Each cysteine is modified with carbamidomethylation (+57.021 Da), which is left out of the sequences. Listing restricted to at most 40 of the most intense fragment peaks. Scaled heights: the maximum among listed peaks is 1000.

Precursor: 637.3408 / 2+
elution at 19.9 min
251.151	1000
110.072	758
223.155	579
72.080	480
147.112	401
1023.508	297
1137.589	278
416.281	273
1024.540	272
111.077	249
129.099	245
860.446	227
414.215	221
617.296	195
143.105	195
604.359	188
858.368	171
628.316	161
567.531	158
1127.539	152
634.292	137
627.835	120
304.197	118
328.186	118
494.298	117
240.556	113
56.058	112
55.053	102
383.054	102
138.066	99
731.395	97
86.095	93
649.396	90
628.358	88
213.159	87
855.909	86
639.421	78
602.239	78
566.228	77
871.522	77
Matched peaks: y(1)+ +K (147.112) | y(4)+ +LGV (416.281) | y(6)+ +WE (731.395) | y(7)+ +E (860.446) | y(8)+ +Y (1023.508) | b(2)+ +HL (251.151) | b(3)+ +Y (414.215) | b(6)+ +EWE (858.368) | b(9)+ +LGV (1127.539) | a(2)+ (223.155) | precursor-H2O++ (628.316) | immonium V (72.080) | immonium L/I (86.095) | immonium H (110.072)
Best candidate: HLYEWELGVK
Match confidence: 0.90
Precursor mass error: +13.2 ppm; Intensity explained: 58%; From protein: Actin related protein T2 (ACTRT2, F7DVW3); Residues: 92-101; Organism: Equus caballus; Precursor neutral mass: 1272.667 Da

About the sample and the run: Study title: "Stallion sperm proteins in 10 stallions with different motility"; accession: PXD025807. Source species: Equus caballus. Sample details: material: spermatozoa; method: reversed-phase UHPLC, positive ESI, Q-TOF, auto MS/MS, label-free. Protease used: trypsin. The data were collected using CID fragmentation.